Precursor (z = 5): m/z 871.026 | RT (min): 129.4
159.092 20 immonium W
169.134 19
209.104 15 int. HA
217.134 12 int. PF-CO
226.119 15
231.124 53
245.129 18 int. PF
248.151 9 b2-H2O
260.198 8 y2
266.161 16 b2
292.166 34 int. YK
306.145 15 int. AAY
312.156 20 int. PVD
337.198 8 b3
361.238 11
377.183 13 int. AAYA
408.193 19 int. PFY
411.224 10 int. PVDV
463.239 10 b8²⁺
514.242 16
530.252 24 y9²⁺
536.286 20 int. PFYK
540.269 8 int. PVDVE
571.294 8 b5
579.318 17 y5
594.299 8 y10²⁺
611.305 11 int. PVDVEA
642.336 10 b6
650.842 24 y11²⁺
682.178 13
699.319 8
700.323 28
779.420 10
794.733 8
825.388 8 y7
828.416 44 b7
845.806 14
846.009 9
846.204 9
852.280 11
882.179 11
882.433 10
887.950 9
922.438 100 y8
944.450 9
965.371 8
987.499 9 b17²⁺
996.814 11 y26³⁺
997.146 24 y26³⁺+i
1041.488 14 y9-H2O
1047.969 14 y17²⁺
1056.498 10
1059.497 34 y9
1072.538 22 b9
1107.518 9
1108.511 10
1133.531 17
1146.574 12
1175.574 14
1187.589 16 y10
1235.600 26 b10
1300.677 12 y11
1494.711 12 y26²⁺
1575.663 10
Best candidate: KHAAYAWPFYKPVDVEALGLHDYC(triox)DIIKHPMDMSTIK (prob. 80%)

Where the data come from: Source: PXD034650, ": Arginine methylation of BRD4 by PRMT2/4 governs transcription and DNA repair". The sample originates from Homo sapiens. Sample conditions: strain: HEK293T; material: Myc-BRD4 immunoprecipitate gel band; genotype: overexpression of Myc-BRD4. Digested with trypsin. Run on Orbitrap Fusion Lumos, fragmented with HCD.